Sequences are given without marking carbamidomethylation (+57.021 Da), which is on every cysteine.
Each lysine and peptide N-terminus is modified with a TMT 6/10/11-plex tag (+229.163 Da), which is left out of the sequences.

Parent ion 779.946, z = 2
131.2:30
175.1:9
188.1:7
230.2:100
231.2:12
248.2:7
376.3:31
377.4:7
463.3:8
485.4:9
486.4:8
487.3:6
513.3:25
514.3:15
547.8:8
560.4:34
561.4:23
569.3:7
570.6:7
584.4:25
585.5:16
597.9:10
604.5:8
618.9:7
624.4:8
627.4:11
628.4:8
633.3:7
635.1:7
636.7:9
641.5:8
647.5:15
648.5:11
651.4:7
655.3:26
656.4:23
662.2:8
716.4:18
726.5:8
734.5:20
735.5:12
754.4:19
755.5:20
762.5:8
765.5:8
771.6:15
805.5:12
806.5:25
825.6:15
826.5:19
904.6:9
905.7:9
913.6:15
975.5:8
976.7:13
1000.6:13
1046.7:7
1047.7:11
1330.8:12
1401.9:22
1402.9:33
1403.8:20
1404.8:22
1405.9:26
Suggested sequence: PGEAAVASSPSK (99%)
Elemental formula: C62[13C]8H117N15[15N]2O22
Calculated monoisotopic mass: 1557.8768 Da
Bond coverage: 9 of 11
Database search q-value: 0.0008
Species: Homo sapiens
Stretches of unproven order: P1-E3
Peak labels: 376.3: y1, 463.3: y2, 560.4: y3, 647.5: y4, 734.5: y5, 805.5: y6, 904.6: y7, 975.5: y8, 1046.7: y9, 513.3: b3, 584.4: b4, 655.3: b5, 754.4: b6, 825.6: b7, 716.4: y5-H2O, 485.4: a3, 627.4: a5, 726.5: a6, 377.4: y1 isotope, 735.5: y5 isotope

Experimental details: Sample source (organism): Homo sapiens. Digestion was done with trypsin. The measurements used Orbitrap Fusion as the mass spectrometer and HCD for fragmentation. Low-resolution MS/MS; allow 0.5 m/z on fragment masses.